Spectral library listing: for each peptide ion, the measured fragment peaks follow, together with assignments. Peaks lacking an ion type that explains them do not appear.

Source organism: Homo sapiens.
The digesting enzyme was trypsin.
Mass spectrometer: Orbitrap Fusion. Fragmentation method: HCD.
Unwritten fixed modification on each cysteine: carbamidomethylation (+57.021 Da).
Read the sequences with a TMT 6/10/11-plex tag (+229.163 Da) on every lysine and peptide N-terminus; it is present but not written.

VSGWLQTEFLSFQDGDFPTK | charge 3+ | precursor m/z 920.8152
120.081 -- 289 <imm(F)>
207.113 -- 67 <int. SF-28>
213.087 -- 47 <int. TE-18>
230.170 -- 95 <whole tag>
231.098 -- 62 <int. TE>
235.107 -- 43 <int. SF>
244.092 -- 50 <int. QD>
276.134 -- 46 <int. FQ>
287.691 -- 57 <y3(2+)>
329.238 -- 44 <b1>
376.275 -- 229 <y1>
416.142 -- 48 <int. QDGD>
473.292 -- 47 <b3>
477.323 -- 102 <y2>
574.376 -- 999 <y3>
631.380 -- 62 <a4>
659.372 -- 353 <b4>
721.445 -- 441 <y4>
772.456 -- 403 <b5>
836.471 -- 75 <y5>
893.493 -- 270 <y6>
900.514 -- 342 <b6>
983.551 -- 47 <b7-18>
1001.560 -- 118 <b7>
1008.520 -- 277 <y7>
1102.615 -- 39 <a8>
1112.598 -- 48 <b8-18>
1119.555 -- 86 <y8-17>
1130.604 -- 423 <b8>
1136.577 -- 130 <y8>
1249.683 -- 52 <a9>
1277.673 -- 238 <b9>
1283.650 -- 82 <y9>
1370.679 -- 115 <y10>
1390.755 -- 153 <b10>
1459.781 -- 73 <b11-18>
1477.783 -- 68 <b11>
P(correct): 99%

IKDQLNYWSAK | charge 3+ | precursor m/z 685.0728
136.075 -- 84 <imm(Y)>
159.092 -- 108 <imm(W)>
230.170 -- 446 <whole tag>
315.258 -- 52 <a1>
343.254 -- 76 <b1>
350.759 -- 49 <b2(2+)>
376.275 -- 410 <y1>
408.273 -- 923 <b3(2+)>
447.313 -- 262 <y2>
472.303 -- 372 <b4(2+)>
528.844 -- 311 <b5(2+)>
534.345 -- 788 <y3>
585.866 -- 999 <b6(2+)>
667.399 -- 592 <b7(2+)>
679.067 -- 56 <precursor-18(3+)>
679.398 -- 567 <precursor-17(3+)>
720.425 -- 666 <y4>
760.438 -- 144 <b8(2+)>
794.942 -- 51 <b9-18(2+)>
803.952 -- 119 <b9(2+)>
804.452 -- 182 <b9(2+) isotope>
815.541 -- 126 <b3>
830.467 -- 66 <b10-18(2+)>
855.986 -- 98 <y10(2+)>
883.488 -- 323 <y5>
943.598 -- 98 <b4>
997.532 -- 257 <y6>
1056.682 -- 61 <b5>
1110.611 -- 85 <y7>
1170.724 -- 151 <b6>
1221.642 -- 68 <y8-17>
1238.672 -- 173 <y8>
1333.777 -- 53 <b7>
1334.785 -- 77 <b7 isotope>
P(correct): 99%